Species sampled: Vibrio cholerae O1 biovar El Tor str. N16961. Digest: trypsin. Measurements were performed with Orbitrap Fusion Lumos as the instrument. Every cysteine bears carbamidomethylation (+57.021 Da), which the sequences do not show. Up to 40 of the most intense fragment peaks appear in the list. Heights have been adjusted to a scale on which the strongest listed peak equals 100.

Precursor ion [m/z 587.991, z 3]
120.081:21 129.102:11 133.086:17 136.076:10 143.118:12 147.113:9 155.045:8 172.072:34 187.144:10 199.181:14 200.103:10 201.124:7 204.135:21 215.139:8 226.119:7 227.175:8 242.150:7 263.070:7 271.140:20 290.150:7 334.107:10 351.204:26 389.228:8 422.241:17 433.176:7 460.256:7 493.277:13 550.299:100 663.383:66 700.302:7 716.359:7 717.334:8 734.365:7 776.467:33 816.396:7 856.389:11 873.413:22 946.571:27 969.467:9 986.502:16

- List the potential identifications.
  GNVIDM[+15.9949]AVGIIIGAAFGK, very high, 99%

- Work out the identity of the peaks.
  y6 (550.30); y7 (663.38); b2 (172.07); y8 (776.47); y10 (946.57); y3 (351.20); b9 (873.41); immonium F (120.08); y2 (204.14); b3 (271.14); y4 (422.24); b10 (986.50); int. II-CO (199.18); y5 (493.28); y1-H2O (129.10); b9-NH3 (856.39); int. DM[+15.9949]A (334.11); int. GAA (200.10); b10-NH3 (969.47); y1 (147.11); b2-NH3 (155.05); int. II (227.18); b7-NH3 (700.30); b8 (816.40); int. DM[+15.9949] (263.07); int. IGA (242.15); int. AAF (290.15); int. DM[+15.9949]AV (433.18)

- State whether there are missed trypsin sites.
  No missed sites.